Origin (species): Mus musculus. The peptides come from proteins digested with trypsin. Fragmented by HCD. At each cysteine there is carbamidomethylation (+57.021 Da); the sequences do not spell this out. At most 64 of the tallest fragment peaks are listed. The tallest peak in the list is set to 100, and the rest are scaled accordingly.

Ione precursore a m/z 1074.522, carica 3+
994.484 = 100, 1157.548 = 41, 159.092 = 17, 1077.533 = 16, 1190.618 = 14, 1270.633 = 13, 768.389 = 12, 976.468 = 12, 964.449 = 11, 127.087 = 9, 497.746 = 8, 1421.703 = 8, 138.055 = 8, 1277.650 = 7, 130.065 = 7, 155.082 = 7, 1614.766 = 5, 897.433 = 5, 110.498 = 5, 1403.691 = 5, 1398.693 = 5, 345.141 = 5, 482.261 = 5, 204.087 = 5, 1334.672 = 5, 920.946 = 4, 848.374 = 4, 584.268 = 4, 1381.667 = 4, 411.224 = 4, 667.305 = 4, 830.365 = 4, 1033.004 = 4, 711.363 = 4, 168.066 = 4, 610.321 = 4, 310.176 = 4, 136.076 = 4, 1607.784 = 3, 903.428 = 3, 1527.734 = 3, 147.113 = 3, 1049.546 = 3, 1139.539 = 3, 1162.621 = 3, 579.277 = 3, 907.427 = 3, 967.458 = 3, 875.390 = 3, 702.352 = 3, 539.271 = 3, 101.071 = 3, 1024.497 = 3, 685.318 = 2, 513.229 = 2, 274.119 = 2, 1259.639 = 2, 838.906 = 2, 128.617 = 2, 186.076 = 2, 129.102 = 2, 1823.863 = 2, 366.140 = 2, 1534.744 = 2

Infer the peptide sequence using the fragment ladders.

The precursor m/z of 1074.522 at charge 3+ translates to a neutral mass of 3220.544 Da.

Reading the y ions from the C-terminus, with water plus a proton (19.018) as the start:
y1 147.113: +128.095 = K
y2 310.176: +163.063 = Y
y3 411.224: +101.048 = T
y4 482.261: +71.037 = A
y5 610.321: +128.060 = Q
y6 711.363: +101.042 = T
y7 768.389: +57.026 = G
y8 897.433: +129.044 = E
y9 994.484: +97.051 = P
y10 1157.548: +163.064 = Y
y11 1270.633: +113.085 = L/I
y12 1398.693: +128.060 = Q
y13 1527.734: +129.041 = E
y14 1614.766: +87.032 = S
What is left from the last y ion to MH+: 1606.79 = an unassigned stretch

b series | from N-terminus | start H+ (1.007):
b2 155.082: +154.075 = tentatively G + P, order unknown
b(n) 964.449: +809.367 = an unassigned stretch
b(n) 1077.533: +113.084 = L/I
b(n) 1190.618: +113.085 = L/I
b(n) 1277.650: +87.032 = S
b(n) 1334.672: +57.022 = G
b(n) 1421.703: +87.031 = S
b(n) 1607.784: +186.081 = W
b(n) 1823.863: +216.079 = tentatively D + T, or E + S, order unknown

These singly charged ions give only part of the sequence: <gap 154.075><gap 809.367>LLSGSWSEQLYPEGTQATYK. L is written for L/I.

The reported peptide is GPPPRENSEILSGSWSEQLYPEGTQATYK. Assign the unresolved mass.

154.075 Da is GP, whose residues add up to 154.074.
809.367 Da is PPRENSE, whose residues add up to 809.367.
Total: 3220.531 Da calculated, 3220.544 Da from the precursor.

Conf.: 99%
Fragment annotation: 147.11 (y1), 310.18 (y2), 411.22 (y3), 482.26 (y4), 610.32 (y5), 711.36 (y6), 768.39 (y7), 897.43 (y8), 994.48 (y9), 497.75 (y9^2+), 1157.55 (y10), 579.28 (y10^2+), 1270.63 (y11), 1398.69 (y12), 1527.73 (y13), 1614.77 (y14), 155.08 (b2), 964.45 (b9), 1077.53 (b10), 539.27 (b10^2+), 1190.62 (b11), 1277.65 (b12), 1334.67 (b13), 1421.70 (b14), 1607.78 (b15), 1823.86 (b17), 976.47 (b18^2+), 1033.00 (b19^2+), 129.10 (y1-H2O), 1139.54 (y10-H2O), 1381.67 (y12-NH3), 1259.64 (b12-H2O), 1403.69 (b14-H2O), 702.35 (b14-H2O^2+), 838.91 (b16-H2O^2+), 903.43 (b17-H2O^2+), 967.46 (b18-H2O^2+), 1024.50 (b19-NH3^2+), 127.09 (a2), 1162.62 (a11), 274.12 (internal SW), 345.14 (internal SEQ), 513.23 (internal PEGTQ), 584.27 (internal PEGTQA), 101.07 (Imm-Q), 136.08 (Imm-Y), 159.09 (Imm-W)